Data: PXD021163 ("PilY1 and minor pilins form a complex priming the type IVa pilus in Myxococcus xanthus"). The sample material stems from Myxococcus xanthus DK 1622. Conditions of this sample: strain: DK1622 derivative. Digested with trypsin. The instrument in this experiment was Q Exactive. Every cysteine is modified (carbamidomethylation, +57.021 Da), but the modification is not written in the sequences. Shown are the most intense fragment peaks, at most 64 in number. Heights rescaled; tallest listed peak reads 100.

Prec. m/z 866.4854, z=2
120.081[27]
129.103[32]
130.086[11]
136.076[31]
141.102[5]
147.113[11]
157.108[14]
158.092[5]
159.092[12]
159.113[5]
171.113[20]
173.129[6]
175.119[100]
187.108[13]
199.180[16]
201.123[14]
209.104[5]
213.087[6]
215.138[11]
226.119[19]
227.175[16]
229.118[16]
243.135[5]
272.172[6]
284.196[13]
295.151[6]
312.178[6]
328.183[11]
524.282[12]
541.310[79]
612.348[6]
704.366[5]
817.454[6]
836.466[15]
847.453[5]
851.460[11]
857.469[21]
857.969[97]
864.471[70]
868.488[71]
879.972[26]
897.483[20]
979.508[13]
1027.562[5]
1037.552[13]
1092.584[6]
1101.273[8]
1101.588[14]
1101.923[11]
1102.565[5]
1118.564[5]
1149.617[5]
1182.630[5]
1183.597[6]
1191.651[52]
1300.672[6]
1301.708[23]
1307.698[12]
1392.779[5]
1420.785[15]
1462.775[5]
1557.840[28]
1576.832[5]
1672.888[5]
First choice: RLGVDVIDLYYLHR
Reliability: good, 90%
Modified residues: none | Chemical formula: C80H126N22O21 | Backbone bonds with an ion: 8 of 13 | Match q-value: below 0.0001 | Protein match: Oxidoreductase, aldo/keto reductase family (MXAN_0303, Q1DFJ0) | Residues: 113-126 | Protein's organism: Myxococcus xanthus
Peak annotations:
175.12,y1
312.18,y2
864.47,y6
979.51,y7
1092.58,y8
1191.65,y9
1462.78,y12
541.31,b5
868.49,b8
1307.70,b11
1420.79,b12
1557.84,b13
157.11,y1-H2O
158.09,y1-NH3
295.15,y2-NH3
847.45,y6-NH3
524.28,b5-NH3
851.46,b8-NH3
857.47,prec-H2O^2
857.97,prec-NH3^2
171.11,internal-LG
201.12,internal-ID-CO
229.12,internal-ID
136.08,Y immonium